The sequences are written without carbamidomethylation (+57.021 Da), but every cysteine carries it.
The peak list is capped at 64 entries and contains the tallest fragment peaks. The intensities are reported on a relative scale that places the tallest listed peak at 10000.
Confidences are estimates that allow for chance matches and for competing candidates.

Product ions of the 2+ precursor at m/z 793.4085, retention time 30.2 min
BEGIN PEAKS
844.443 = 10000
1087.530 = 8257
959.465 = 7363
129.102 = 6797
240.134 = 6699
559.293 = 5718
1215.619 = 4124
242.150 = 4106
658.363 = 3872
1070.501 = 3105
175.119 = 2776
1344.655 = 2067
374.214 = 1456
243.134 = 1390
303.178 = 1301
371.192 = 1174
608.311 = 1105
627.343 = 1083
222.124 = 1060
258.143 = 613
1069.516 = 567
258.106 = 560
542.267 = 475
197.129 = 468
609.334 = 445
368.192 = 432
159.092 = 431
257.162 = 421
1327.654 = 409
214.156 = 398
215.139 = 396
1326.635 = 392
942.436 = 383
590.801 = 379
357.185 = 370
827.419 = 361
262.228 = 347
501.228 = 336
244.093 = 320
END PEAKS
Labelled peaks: 844.443: y7 | 1087.530: y9 | 959.465: y8 | 240.134: int. EK-H2O | 559.293: y5 | 1215.619: y10 | 242.150: b3 | 658.363: y6 | 1070.501: y9-NH3 | 175.119: y1 | 1344.655: y11 | 374.214: y3 | 243.134: int. IE | 303.178: y2 | 371.192: b4 | 608.311: y10 2+ | 627.343: b6 | 258.143: int. EK | 1069.516: y9-H2O | 542.267: y5-NH3 | 609.334: b6-H2O | 159.092: imm(W) | 257.162: int. KQ | 1327.654: y11-NH3 | 214.156: a3 | 215.139: int. IE-CO | 1326.635: y11-H2O | 942.436: y8-NH3 | 357.185: y3-NH3 | 827.419: y7-NH3 | 501.228: int. EKQD | 244.093: int. QD
Putative IDs:
* GAIEKQDWVGQAQR, 0.99
Modified residues: none | Chemical formula: C68H108N22O22 | Matched intensity: 88% | Cleavages seen: 10 of 13 | Neutral mass: 1584.802 Da | Residues whose order the peaks leave open: G1-I3, G10-Q11

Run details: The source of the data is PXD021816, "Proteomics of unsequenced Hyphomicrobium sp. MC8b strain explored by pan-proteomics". Sampled organism(s): Hyphomicrobium sp. MC8b. Sample details: strain: MC8b; material: cells; medium: mineral minimal medium; time: exponential phase; genome: PRJEB40967. Protease: trypsin. Instrument of acquisition: Q Exactive HF.